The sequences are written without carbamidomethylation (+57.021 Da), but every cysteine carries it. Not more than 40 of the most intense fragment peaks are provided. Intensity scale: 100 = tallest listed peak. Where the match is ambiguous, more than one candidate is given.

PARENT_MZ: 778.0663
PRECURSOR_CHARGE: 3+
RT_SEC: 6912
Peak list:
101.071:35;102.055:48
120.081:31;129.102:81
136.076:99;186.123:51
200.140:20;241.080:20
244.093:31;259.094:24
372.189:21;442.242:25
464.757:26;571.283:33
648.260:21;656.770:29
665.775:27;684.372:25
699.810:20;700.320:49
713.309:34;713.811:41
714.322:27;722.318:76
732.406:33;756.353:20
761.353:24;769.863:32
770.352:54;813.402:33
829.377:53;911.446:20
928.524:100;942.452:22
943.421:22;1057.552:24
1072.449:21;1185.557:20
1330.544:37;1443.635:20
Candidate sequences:
1. ISNWDNVVLAYEPVWAIGTGK	60%
Fragment ions:
  732.406 y7
  928.524 y9 +PV
  1057.552 y10 +E
  829.377 b7
  129.102 y1-H2O
  186.123 y2-H2O
  102.055 imm. E
  136.076 imm. Y

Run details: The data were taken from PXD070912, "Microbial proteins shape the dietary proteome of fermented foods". Sample details: material: tempeh; extract: SDS lysate, S-Trap tryptic peptides. Cleavage enzyme: trypsin. Data were collected with HCD fragmentation on Orbitrap Exploris 480.